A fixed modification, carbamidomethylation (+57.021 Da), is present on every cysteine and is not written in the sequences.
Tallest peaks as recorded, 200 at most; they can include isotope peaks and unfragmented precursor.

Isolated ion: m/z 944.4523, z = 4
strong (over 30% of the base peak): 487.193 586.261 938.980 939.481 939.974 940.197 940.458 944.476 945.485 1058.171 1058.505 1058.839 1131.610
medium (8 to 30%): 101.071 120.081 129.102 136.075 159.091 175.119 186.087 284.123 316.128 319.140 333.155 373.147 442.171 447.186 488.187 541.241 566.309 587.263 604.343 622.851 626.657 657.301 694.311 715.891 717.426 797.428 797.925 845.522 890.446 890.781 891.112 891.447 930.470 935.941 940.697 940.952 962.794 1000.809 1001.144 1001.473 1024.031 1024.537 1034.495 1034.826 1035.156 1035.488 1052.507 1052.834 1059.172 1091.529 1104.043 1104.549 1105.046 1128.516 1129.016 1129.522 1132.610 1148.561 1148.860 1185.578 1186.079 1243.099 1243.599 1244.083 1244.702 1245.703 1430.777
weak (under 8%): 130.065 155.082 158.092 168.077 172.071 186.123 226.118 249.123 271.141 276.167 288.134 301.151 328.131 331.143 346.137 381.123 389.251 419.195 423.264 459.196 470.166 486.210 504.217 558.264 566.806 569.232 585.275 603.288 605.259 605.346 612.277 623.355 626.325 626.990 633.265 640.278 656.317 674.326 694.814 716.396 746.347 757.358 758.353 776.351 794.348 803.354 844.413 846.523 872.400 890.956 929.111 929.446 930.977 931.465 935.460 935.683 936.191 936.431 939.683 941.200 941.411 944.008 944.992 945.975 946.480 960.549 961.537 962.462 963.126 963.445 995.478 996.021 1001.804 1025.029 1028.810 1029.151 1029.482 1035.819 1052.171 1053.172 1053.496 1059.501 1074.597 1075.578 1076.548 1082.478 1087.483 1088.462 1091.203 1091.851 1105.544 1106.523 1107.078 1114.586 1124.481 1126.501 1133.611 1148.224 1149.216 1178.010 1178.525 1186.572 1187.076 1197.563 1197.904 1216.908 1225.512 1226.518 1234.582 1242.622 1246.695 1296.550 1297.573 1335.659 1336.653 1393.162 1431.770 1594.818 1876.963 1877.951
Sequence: QGFGNVATNTDGKN[Deamidated]YCGLPGEYWLGNDKISQLTR
P(correct): 98%
Mods: deamidation on N14 | Formula: C164H248N46O55S | Calculated mass: 3773.7744 Da | Error: +1.5 ppm | Explained intensity: 68% | Backbone bonds with an ion: 26 of 33 | From protein: Fibrinogen beta chain (FGB, P02675) | Residues: 301-334 | Observed mass: 3773.780 Da | Residues the ladder does not order: Q1-G2, G4-N5, N9-T10, G12-K13, G17-L18, G20-E21, S30-Q31
Fragment annotation: [(101.071, "a_1+"), (120.081, "imm(F)"), (136.075, "imm(Y)"), (155.082, "internal PG"), (158.092, "a_2+"), (159.091, "imm(W)"), (168.077, "b_2-H2O+"), (172.071, "internal GN"), (175.119, "y_1+"), (186.087, "b_2+"), (186.123, "y_3-H2O++"), (271.141, "internal GNV"), (276.167, "y_2+"), (284.123, "internal PGE"), (301.151, "internal DGK"), (316.128, "b_3-NH3+"), (319.140, "internal FGN"), (331.143, "internal CGL"), (333.155, "b_3+"), (373.147, "b_4-NH3+"), (381.123, "internal YCG"), (389.251, "y_3+"), (423.264, "y_7++"), (447.186, "internal PGEY"), (486.210, "b_5-H2O+"), (487.193, "b_5-NH3+"), (504.217, "b_5+"), (566.309, "y_10++"), (566.806, "y_10++ isotope"), (585.275, "b_6-H2O+"), (586.261, "b_6-NH3+"), (587.263, "b_6-NH3+ isotope"), (603.288, "b_6+"), (604.343, "y_5+"), (605.346, "y_5+ isotope"), (622.851, "y_11++"), (623.355, "y_11++ isotope"), (626.325, "y_16+++"), (626.657, "y_16+++ isotope"), (626.990, "y_16+++ 2nd isotope"), (633.265, "internal PGEYW"), (656.317, "b_7-H2O+"), (657.301, "b_7-NH3+"), (674.326, "b_7+"), (694.311, "b_14-H2O++"), (694.814, "b_14-H2O++ isotope"), (715.891, "y_12++"), (716.396, "y_12++ isotope"), (717.426, "y_6+"), (746.347, "internal PGEYWL"), (757.358, "b_8-H2O+"), (758.353, "b_8-NH3+"), (797.428, "y_13++"), (797.925, "y_13++ isotope"), (845.522, "y_7+"), (846.523, "y_7+ isotope"), (872.400, "b_9-NH3+"), (890.446, "y_15++"), (890.956, "y_15++ isotope"), (929.111, "y_24+++"), (929.446, "y_24+++ isotope"), (930.470, "y_16-NH3++"), (930.977, "y_16-NH3++ isotope"), (938.980, "y_16++"), (939.481, "y_16++ isotope"), (939.974, "y_16++ 2nd isotope"), (940.197, "precursor-NH3++++"), (941.411, "b_18-NH3++"), (960.549, "y_8+"), (1000.809, "y_26+++"), (1001.144, "y_26+++ isotope"), (1001.473, "y_26+++ 2nd isotope"), (1001.804, "y_26+++ 3rd isotope"), (1024.031, "y_18++"), (1024.537, "y_18++ isotope"), (1034.495, "y_27+++"), (1034.826, "y_27+++ isotope"), (1035.156, "y_27+++ 2nd isotope"), (1035.488, "y_27+++ 3rd isotope"), (1058.171, "y_28+++"), (1058.505, "y_28+++ isotope"), (1058.839, "y_28+++ 2nd isotope"), (1059.172, "y_28+++ 3rd isotope"), (1074.597, "y_9+"), (1082.478, "b_21-H2O++"), (1087.483, "b_11-H2O+"), (1088.462, "b_11-NH3+"), (1091.203, "y_29+++"), (1091.529, "y_29+++ isotope"), (1104.043, "y_19++"), (1104.549, "y_19++ isotope"), (1105.046, "y_19++ 2nd isotope"), (1105.544, "y_19++ 3rd isotope"), (1114.586, "y_10-NH3+"), (1131.610, "y_10+"), (1132.610, "y_10+ isotope"), (1133.611, "y_10+ 2nd isotope"), (1148.224, "y_31+++"), (1148.561, "y_31+++ isotope"), (1185.578, "y_20++"), (1186.079, "y_20++ isotope"), (1186.572, "y_20++ 2nd isotope"), (1187.076, "y_20++ 3rd isotope"), (1234.582, "y_21-NH3++"), (1243.099, "y_21++"), (1243.599, "y_21++ isotope"), (1244.702, "y_11+"), (1245.703, "y_11+ isotope"), (1246.695, "y_11+ 2nd isotope"), (1335.659, "y_23++"), (1393.162, "y_24++"), (1430.777, "y_12+"), (1431.770, "y_12+ isotope"), (1876.963, "y_16+"), (1877.951, "y_16+ isotope")]

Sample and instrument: organism=Homo sapiens. Experimental condition: material: ejaculated spermatozoa. The sample was digested using trypsin. Fragmentation technique: HCD.